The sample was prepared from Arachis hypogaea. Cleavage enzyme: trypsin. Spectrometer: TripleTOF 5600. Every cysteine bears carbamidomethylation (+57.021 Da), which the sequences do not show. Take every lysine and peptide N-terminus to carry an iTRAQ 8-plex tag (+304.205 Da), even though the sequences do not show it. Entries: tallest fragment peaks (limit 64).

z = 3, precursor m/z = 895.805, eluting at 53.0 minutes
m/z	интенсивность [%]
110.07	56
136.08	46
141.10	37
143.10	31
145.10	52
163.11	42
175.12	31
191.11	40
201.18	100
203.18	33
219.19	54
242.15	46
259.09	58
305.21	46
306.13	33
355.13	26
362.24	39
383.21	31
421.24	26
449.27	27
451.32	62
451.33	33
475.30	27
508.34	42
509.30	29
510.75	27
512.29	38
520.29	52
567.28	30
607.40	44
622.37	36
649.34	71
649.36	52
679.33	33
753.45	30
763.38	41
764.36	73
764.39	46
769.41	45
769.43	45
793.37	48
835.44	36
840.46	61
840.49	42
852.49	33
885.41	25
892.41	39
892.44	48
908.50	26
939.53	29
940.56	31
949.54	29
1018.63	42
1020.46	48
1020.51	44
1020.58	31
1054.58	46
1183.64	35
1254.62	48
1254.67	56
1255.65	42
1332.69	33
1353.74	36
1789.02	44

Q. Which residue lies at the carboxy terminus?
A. R, that is, arginine.

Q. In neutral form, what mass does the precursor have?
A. 2684.393 Da, calculated as (m/z − 1.00728) × 3.

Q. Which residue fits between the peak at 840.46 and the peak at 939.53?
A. Measured gap 99.07 versus residue mass 99.07: a match to valine (V).

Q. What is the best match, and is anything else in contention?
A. GSAEDQQLQAVAEDVAASVLHSR (99%)

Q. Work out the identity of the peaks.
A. 110.07 immonium H | 175.12 y1 | 242.15 int AVA | 362.24 b1 | 449.27 b2 | 512.29 y4 | 649.34 b4 | 764.36 b5 | 769.43 y7 | 840.46 y8 | 892.44 b6 | 939.53 y9 | 1020.51 b7 | 1054.58 y10 | 1332.69 b10 | 1353.74 y13

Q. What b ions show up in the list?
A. b1, b2, b4, b5, b6, b7 and b10.

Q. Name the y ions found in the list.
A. y1, y4, y7, y8, y9, y10 and y13.

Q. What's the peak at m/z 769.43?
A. The annotation at m/z 769.43 is y7, which stands for the last 7 residues (ASVLHSR), charge 1+.